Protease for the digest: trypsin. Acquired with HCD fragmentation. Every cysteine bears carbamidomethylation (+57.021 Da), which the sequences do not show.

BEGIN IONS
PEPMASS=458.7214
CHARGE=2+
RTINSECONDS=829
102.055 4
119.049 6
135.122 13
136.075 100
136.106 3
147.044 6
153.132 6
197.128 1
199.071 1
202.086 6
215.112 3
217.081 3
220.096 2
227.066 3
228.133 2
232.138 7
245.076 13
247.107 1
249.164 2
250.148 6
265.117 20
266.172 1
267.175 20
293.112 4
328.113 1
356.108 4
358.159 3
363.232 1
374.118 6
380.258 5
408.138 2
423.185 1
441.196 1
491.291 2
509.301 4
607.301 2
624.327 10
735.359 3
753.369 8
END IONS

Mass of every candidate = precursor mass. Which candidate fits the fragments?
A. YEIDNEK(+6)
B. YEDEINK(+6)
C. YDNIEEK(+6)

The answer is B.

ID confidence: 99%
Assignments: 102.055 = immonium E, 135.122 = y(1)-H2O, 136.075 = immonium Y, 136.106 = y(1)-NH3, 153.132 = y(1), 217.081 = int(ED-CO), 227.066 = int(ED-H2O), 228.133 = int(IN), 245.076 = int(ED), 249.164 = y(2)-H2O, 250.148 = y(2)-NH3, 265.117 = a(2), 267.175 = y(2), 293.112 = b(2), 356.108 = int(EDE-H2O), 358.159 = int(DEI), 363.232 = y(3)-NH3, 374.118 = int(EDE), 380.258 = y(3), 408.138 = b(3), 491.291 = y(4)-H2O, 509.301 = y(4), 607.301 = y(5)-NH3, 624.327 = y(5), 735.359 = y(6)-H2O, 753.369 = y(6)